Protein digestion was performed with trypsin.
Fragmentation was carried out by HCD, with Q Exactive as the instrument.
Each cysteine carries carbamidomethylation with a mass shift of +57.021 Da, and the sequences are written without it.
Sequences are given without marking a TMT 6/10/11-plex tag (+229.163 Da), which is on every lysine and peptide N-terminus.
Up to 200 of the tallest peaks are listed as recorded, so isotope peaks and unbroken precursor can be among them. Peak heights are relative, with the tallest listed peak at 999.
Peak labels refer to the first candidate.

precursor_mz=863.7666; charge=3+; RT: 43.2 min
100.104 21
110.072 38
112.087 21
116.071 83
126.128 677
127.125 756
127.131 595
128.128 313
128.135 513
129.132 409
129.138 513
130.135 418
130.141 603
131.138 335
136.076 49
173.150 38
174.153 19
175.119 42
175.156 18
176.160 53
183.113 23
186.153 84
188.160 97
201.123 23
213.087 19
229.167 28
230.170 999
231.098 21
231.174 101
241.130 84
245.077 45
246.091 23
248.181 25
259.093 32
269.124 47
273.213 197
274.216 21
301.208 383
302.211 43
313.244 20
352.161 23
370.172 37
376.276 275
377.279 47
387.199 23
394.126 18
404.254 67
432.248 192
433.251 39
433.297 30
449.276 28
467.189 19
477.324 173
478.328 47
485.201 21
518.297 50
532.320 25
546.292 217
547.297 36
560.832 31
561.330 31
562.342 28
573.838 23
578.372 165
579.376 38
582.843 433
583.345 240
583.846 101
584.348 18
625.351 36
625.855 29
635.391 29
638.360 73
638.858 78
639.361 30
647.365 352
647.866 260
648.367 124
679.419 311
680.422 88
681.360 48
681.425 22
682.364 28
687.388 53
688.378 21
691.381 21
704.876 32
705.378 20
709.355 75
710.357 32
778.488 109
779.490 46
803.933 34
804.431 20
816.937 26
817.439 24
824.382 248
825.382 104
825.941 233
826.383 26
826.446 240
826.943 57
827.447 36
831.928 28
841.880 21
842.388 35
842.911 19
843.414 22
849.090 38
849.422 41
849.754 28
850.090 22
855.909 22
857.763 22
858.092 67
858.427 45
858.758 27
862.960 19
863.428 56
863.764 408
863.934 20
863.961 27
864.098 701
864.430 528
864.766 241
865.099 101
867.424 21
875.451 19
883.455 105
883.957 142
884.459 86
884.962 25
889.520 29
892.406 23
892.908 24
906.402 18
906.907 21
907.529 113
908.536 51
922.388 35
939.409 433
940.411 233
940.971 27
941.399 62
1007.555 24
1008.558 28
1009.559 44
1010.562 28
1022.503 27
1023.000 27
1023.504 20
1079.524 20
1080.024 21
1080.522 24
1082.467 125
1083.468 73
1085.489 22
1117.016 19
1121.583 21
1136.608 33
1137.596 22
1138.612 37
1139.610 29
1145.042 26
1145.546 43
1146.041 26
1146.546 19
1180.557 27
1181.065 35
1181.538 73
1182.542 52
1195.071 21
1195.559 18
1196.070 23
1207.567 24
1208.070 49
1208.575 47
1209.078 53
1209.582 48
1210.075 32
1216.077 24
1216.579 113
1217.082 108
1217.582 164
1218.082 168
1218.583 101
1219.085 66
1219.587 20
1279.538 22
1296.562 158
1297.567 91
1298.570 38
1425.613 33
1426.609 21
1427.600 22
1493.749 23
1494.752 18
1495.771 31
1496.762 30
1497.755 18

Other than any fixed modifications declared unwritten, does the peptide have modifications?
Yes: methylation on E7.

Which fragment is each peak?
376.276 is y(1) +K | 477.324 is y(2) +T | 578.372 is y(3) +T | 679.419 is y(4) +T | 778.488 is y(5) +V | 907.529 is y(6) +E | 532.320 is y(7)^2 +R | 582.843 is y(8)^2 +T | 647.365 is y(9)^2 +E | 704.876 is y(10)^2 +D | 825.941 is y(12)^2 +E(+14.02)V | 883.455 is y(13)^2 +D | 940.971 is y(14)^2 +D | 1022.503 is y(15)^2 +Y | 1079.524 is y(16)^2 +N | 1145.042 is y(17)^2 +M | 301.208 is b(1) +A | 432.248 is b(2) +M | 546.292 is b(3) +N | 709.355 is b(4) +Y | 824.382 is b(5) +D | 939.409 is b(6) +D | 1082.467 is b(7) +E(+14.02) | 1181.538 is b(8) +V | 1296.562 is b(9) +D | 1425.613 is b(10) +E | 841.880 is b(12)^2 +TR | 906.402 is b(13)^2 +E | 889.520 is y(6)-H2O | 573.838 is y(8)-H2O^2 | 638.360 is y(9)-H2O^2 | 816.937 is y(12)-H2O^2 | 922.388 is b(6)-NH3 | 1279.538 is b(9)-NH3 | 273.213 is a(1) | 404.254 is a(2) | 518.297 is a(3) | 681.360 is a(4) | 857.763 is p-H2O^3 | 858.092 is p-NH3^3 | 863.764 is p^3 | 183.113 is internal-VT-H2O | 201.123 is internal-VT | 213.087 is internal-ET-H2O | 231.098 is internal-ET | 245.077 is internal-DE | 246.091 is internal-MN | 259.093 is internal-DE(+14.02) | 387.199 is internal-ETR | 394.126 is internal-YDD | 112.087 is immonium R-NH3 | 136.076 is immonium Y | 230.170 is cleaved tag | 126.128 is tag reporter | 127.125 is tag reporter | 127.131 is tag reporter | 128.128 is tag reporter | 128.135 is tag reporter | 129.132 is tag reporter | 129.138 is tag reporter | 130.135 is tag reporter | 130.141 is tag reporter | 131.138 is tag reporter | 231.174 is cleaved tag+i | 274.216 is a(1)+i | 302.211 is b(1)+i | 377.279 is y(1)+i | 433.251 is b(2)+i | 478.328 is y(2)+i | 547.297 is b(3)+i | 579.376 is y(3)+i | 583.345 is y(8)^2+i | 583.846 is y(8)^2+2i | 584.348 is y(8)^2+3i | 638.858 is y(9)-H2O^2+i | 639.361 is y(9)-H2O^2+2i | 647.866 is y(9)^2+i | 648.367 is y(9)^2+2i | 680.422 is y(4)+i | 681.425 is y(4)+2i | 682.364 is a(4)+i | 705.378 is y(10)^2+i | 710.357 is b(4)+i | 779.490 is y(5)+i | 817.439 is y(12)-H2O^2+i | 825.382 is b(5)+i | 826.383 is b(5)+2i | 826.446 is y(12)^2+i | 826.943 is y(12)^2+2i | 827.447 is y(12)^2+3i | 842.388 is b(12)^2+i | 858.427 is p-NH3^3+i | 858.758 is p-NH3^3+2i | 864.098 is p^3+i | 864.430 is p^3+2i | 864.766 is p^3+3i | 883.957 is y(13)^2+i | 884.459 is y(13)^2+2i | 884.962 is y(13)^2+3i | 906.907 is b(13)^2+i | 908.536 is y(6)+i | 940.411 is b(6)+i | 1023.000 is y(15)^2+i | 1023.504 is y(15)^2+2i | 1080.024 is y(16)^2+i | 1080.522 is y(16)^2+2i | 1083.468 is b(7)+i | 1145.546 is y(17)^2+i | 1146.041 is y(17)^2+2i | 1146.546 is y(17)^2+3i | 1182.542 is b(8)+i | 1297.567 is b(9)+i | 1298.570 is b(9)+2i | 1426.609 is b(10)+i | 1427.600 is b(10)+2i

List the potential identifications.
1. AMNYDDE(+14.02)VDETREVTTTK, strong

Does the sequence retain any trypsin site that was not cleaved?
Uncut after R12; total 1.

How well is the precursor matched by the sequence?
m/z calculated: 863.7633. Resulting error: +3.8 ppm.

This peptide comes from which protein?
Titin (Ttn, A2ASS6), residues 33010 to 33027.

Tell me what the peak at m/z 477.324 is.
The m/z 477.324 peak is y(2), meaning the last 2 residues (TK), charge 1+.